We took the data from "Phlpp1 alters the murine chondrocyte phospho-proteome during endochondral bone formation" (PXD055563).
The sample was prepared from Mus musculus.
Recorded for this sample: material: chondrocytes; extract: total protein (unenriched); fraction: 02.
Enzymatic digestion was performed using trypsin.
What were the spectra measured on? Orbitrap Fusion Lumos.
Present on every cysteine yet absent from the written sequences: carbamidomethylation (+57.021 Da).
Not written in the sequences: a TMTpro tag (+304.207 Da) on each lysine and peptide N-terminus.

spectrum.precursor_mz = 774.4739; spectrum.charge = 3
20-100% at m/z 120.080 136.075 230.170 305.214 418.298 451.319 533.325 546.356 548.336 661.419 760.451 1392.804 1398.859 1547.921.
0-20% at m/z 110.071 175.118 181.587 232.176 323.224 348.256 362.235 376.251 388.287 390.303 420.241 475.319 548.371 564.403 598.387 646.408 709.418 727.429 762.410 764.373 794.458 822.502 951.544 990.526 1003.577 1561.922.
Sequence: ATALVYPEELKPILR - good, 90%
Elemental formula: C96[13C]14H183N21[15N]4O28
Calculated monoisotopic mass: 2320.4015 Da
Precursor mass error: -0.7 ppm
Intensity explained: 26%
Protein's organism: Mus musculus
Order taken from the database: T2-A3, P7-L14
Fragment assignments:
m/z 136.075: immonium Y
m/z 175.118: y1
m/z 305.214: intact tag
m/z 348.256: a1
m/z 376.251: b1
m/z 548.336: b3
m/z 661.419: b4
m/z 1398.859: y9
m/z 1561.922: y10